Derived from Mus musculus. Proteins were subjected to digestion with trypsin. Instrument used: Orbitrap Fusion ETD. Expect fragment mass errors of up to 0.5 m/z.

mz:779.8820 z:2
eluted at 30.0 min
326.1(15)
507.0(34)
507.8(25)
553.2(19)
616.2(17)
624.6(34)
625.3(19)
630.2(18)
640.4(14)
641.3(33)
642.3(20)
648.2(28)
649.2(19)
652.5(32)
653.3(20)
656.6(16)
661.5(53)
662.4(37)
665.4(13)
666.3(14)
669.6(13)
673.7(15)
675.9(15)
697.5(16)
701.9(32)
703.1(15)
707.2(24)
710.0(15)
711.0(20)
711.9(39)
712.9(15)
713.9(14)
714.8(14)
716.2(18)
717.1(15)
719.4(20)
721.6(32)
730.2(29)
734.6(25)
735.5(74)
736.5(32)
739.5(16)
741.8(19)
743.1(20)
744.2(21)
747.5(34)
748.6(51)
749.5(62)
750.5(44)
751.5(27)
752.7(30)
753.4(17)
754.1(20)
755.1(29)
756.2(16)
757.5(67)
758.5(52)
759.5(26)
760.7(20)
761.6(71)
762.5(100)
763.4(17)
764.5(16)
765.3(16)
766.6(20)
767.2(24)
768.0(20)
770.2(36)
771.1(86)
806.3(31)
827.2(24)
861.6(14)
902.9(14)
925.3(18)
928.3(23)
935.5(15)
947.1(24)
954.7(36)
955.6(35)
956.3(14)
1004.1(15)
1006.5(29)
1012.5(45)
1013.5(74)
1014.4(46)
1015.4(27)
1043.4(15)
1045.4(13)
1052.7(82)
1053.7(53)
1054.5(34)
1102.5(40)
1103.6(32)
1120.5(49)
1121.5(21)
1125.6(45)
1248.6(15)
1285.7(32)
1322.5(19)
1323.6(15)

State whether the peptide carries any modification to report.
No, none.

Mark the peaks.
y5 648.2, y6 749.5, y7 806.3, y8 935.5, y9 1006.5, y10 1120.5, y11 1248.6, b4 553.2, b6 753.4, precursor-H2O++ 771.1, y10 isotope 1121.5

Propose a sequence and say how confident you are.
1) FYKNAEGTWSVEK | 0.99

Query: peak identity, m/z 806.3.
The signal at m/z 806.3 is annotated y7: the last 7 residues (GTWSVEK), charge 1+.

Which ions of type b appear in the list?
b4 and b6.

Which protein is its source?
Methanethiol oxidase (Selenbp1, P17563), residues 277 to 289.